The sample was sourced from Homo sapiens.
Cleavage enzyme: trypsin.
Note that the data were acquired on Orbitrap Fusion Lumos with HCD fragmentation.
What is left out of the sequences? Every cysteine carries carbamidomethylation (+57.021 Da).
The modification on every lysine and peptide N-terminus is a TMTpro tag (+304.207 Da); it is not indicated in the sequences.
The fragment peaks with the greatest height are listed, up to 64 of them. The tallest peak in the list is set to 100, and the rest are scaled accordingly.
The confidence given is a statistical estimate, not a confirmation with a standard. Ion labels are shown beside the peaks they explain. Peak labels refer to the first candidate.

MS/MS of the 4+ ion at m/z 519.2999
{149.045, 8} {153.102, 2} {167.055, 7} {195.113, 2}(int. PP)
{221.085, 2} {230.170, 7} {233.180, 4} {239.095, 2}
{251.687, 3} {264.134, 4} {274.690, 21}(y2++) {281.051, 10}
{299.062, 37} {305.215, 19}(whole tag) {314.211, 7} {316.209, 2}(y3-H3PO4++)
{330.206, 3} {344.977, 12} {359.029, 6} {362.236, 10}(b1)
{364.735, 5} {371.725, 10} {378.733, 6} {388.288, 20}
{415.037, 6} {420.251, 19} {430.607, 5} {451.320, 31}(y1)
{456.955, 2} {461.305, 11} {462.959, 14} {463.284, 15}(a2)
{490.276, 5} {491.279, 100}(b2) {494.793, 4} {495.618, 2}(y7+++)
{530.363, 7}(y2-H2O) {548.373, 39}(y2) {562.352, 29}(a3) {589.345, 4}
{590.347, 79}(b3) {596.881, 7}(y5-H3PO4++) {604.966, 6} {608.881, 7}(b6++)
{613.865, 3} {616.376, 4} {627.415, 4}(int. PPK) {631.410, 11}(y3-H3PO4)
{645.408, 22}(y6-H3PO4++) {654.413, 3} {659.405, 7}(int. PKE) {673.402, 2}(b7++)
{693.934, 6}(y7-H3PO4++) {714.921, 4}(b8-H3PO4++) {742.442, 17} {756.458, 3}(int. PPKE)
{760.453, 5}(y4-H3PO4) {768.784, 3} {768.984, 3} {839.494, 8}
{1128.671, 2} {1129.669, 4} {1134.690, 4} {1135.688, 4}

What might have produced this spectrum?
{"GEVPPKET[Phospho]PK": "very high, 99%"}

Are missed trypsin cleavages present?
Yes, 1; the enzyme did not cut after K6.